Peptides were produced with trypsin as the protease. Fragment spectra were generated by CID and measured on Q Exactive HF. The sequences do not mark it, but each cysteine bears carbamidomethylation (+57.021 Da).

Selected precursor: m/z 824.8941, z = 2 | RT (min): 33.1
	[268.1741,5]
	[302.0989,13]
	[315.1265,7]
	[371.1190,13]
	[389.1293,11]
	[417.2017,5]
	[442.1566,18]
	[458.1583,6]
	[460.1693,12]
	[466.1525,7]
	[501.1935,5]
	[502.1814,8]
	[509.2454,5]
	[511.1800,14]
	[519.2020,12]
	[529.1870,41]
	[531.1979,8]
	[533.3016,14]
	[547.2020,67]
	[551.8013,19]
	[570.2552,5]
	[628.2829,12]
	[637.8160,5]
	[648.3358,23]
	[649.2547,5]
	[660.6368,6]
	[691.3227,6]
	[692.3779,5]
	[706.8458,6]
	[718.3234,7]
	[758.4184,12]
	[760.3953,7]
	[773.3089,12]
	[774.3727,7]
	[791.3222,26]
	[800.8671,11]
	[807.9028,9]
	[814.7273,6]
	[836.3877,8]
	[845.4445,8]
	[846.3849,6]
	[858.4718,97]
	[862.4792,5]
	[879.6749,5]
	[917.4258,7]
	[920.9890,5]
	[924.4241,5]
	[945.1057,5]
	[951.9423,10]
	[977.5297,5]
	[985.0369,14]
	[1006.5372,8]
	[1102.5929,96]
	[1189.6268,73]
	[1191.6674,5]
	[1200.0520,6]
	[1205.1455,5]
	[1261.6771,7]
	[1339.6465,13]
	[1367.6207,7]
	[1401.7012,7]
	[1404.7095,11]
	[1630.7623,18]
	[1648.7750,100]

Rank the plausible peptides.
DEGSASPFPLDSLASR
Chance of being right: 0.99

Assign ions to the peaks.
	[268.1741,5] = ?
	[302.0989,13] = b3
	[315.1265,7] = ?
	[371.1190,13] = b4-H2O
	[389.1293,11] = b4
	[417.2017,5] = ?
	[442.1566,18] = b5-H2O
	[458.1583,6] = ?
	[460.1693,12] = b5
	[466.1525,7] = ?
	[501.1935,5] = ?
	[502.1814,8] = ?
	[509.2454,5] = ?
	[511.1800,14] = ?
	[519.2020,12] = ?
	[529.1870,41] = b6-H2O
	[531.1979,8] = ?
	[533.3016,14] = y5
	[547.2020,67] = b6
	[551.8013,19] = y10^2
	[570.2552,5] = ?
	[628.2829,12] = ?
	[637.8160,5] = ?
	[648.3358,23] = y6
	[649.2547,5] = ?
	[660.6368,6] = ?
	[691.3227,6] = ?
	[692.3779,5] = ?
	[706.8458,6] = ?
	[718.3234,7] = ?
	[758.4184,12] = ?
	[760.3953,7] = ?
	[773.3089,12] = b8-H2O
	[774.3727,7] = ?
	[791.3222,26] = b8
	[800.8671,11] = ?
	[807.9028,9] = ?
	[814.7273,6] = ?
	[836.3877,8] = ?
	[845.4445,8] = ?
	[846.3849,6] = ?
	[858.4718,97] = y8
	[862.4792,5] = ?
	[879.6749,5] = ?
	[917.4258,7] = ?
	[920.9890,5] = ?
	[924.4241,5] = ?
	[945.1057,5] = ?
	[951.9423,10] = ?
	[977.5297,5] = ?
	[985.0369,14] = ?
	[1006.5372,8] = ?
	[1102.5929,96] = y10
	[1189.6268,73] = y11
	[1191.6674,5] = ?
	[1200.0520,6] = ?
	[1205.1455,5] = ?
	[1261.6771,7] = ?
	[1339.6465,13] = ?
	[1367.6207,7] = ?
	[1401.7012,7] = ?
	[1404.7095,11] = y14
	[1630.7623,18] = ?
	[1648.7750,100] = ?

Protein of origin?
Stonin-1 (Ston1, Q8CDJ8), residues 184 to 199.

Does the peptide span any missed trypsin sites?
The peptide contains none.